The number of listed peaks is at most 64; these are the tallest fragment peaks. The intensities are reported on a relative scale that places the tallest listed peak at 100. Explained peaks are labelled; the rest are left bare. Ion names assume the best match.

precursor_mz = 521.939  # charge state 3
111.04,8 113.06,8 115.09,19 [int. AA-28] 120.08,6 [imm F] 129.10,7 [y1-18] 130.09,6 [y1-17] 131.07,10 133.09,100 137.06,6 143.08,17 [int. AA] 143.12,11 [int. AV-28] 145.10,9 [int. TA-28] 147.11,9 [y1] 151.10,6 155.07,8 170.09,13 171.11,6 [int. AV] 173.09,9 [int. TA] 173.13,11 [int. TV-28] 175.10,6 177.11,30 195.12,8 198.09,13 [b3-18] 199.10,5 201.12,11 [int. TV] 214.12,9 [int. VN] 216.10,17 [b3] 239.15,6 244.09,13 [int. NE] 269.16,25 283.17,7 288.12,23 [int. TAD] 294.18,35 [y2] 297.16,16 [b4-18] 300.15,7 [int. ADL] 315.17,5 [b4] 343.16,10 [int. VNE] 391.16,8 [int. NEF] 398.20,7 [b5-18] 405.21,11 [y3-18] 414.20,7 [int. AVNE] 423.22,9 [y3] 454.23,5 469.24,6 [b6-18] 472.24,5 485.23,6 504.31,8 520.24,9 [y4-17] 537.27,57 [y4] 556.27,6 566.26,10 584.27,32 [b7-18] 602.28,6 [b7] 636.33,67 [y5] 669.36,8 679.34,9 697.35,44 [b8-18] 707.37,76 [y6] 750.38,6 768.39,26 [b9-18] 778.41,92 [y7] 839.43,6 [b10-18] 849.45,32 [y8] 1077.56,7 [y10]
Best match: GGTVTADLAAAVNEFK
P(correct): 99%
Lower-ranked matches: none in contention
Mods: none; Formula: C68H110N18O24; Calculated mass: 1562.7940 Da; Share of listed intensity explained: 71%; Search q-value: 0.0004; Protein match: Large ribosomal subunit protein uL1 (rplA, P36236); Protein's organism: Synechocystis sp.; Observed mass: 1562.795 Da; Residues the ladder does not order: G1-T3, T5-A6

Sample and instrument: Taxonomy: Synechocystis sp. PCC 6803. Recorded for this sample: strain: PCC 6803 wild type; material: cells; genotype: wild type carrying rhamnose-inducible FLAG-tagged protein plasmid; medium: CD medium, high-density cultivation; time: 24 h after rhamnose induction; extract: anti-FLAG co-immunoprecipitation eluate. Peptides were generated by digestion with trypsin. The peptides were measured on Q Exactive HF. Multiply charged fragments may be listed at their singly charged m/z, since the data were charge-deconvoluted.